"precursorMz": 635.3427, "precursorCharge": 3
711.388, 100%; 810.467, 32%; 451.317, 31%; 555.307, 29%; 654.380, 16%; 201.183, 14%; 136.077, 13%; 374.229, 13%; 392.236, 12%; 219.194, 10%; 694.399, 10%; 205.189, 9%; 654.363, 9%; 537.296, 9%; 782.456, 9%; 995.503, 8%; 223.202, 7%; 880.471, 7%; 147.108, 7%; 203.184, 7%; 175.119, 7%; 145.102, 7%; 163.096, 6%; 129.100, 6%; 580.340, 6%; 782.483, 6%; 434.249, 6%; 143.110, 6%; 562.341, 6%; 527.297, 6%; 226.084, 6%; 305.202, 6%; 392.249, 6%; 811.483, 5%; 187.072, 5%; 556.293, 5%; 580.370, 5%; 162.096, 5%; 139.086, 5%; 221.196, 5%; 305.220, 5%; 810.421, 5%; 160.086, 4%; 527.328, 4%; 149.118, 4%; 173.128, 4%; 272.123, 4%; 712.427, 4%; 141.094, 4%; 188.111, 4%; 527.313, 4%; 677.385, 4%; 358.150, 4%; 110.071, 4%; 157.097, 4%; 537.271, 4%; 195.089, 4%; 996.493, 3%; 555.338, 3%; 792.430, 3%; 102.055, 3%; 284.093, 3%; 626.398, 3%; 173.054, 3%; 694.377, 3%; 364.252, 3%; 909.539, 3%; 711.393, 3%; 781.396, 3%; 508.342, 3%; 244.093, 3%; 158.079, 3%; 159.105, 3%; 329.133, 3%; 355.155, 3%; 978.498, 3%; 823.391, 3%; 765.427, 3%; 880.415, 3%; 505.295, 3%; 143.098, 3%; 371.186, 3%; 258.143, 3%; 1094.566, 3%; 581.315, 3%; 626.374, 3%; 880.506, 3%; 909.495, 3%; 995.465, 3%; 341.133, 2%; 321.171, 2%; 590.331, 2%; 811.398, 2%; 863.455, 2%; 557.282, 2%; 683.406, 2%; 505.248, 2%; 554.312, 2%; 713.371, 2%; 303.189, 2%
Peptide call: [+304.2054]-SYVGVVDGENEK[+304.2054]
Chance of being right: 0.99
Formula: C69[13C]14H134N20[15N]2O28
Calculated monoisotopic mass: 1903.0148 Da
Precursor mass error: -4.5 ppm
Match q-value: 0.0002
Residues the ladder does not order: G8-E9
Interpreted peaks:
| m/z | ion |
|---|---|
| 451.317 | y1 |
| 580.370 | y2 |
| 694.399 | y3 |
| 880.471 | y5 |
| 995.503 | y6 |
| 1094.566 | y7 |
| 392.249 | b1 |
| 555.307 | b2 |
| 654.380 | b3 |
| 711.393 | b4 |
| 810.467 | b5 |
| 909.539 | b6 |
| 562.341 | y2-H2O |
| 677.385 | y3-NH3 |
| 863.455 | y5-NH3 |
| 537.296 | b2-H2O |
| 364.252 | a1 |
| 527.313 | a2 |
| 626.374 | a3 |
| 683.406 | a4 |
| 272.123 | internal VDG |
| 102.055 | immonium E |
| 136.077 | immonium Y |

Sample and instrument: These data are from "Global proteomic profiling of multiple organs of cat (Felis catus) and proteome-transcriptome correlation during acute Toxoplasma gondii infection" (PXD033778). The biological source of the sample is Felis catus. Experimental condition: time: 7 days post-infection. The digesting enzyme was trypsin. Acquisition instrument: TripleTOF 5600.